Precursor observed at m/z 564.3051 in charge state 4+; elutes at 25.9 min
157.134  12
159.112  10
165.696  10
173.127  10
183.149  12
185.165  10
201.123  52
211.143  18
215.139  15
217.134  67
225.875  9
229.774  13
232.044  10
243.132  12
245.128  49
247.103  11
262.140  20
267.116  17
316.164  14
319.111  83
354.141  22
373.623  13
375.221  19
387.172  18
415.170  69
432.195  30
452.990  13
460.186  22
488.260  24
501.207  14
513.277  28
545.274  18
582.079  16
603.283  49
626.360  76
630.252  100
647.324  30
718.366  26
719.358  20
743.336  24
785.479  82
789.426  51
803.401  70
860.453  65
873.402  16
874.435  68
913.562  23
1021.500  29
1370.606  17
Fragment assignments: y2 at 262.140, y3 at 375.221, y7 at 785.479, y8 at 913.562, b3 at 354.141, b4 at 501.207, b5 at 630.252, b6 at 743.336
Peptide matches: {"DTHFEIEADIGLKPTIVLDK": 0.90}
Modifications: none | Molecular formula: C102H164N24O33 | Monoisotopic mass: 2253.1893 Da | Intensity explained: 20% | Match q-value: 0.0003 | Source protein: Trigger factor (tig, P56420) | Position in protein: 102-121 | Protein's organism: Helicobacter pylori | Observed mass: 2253.191 Da | Order taken from the database: D1-H3, E7-L12, P14-V17, D19-K20

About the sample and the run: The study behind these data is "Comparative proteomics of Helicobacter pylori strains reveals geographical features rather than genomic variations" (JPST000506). Sample conditions: organism: Helicobacter pylori. Digestion of the proteins employed trypsin.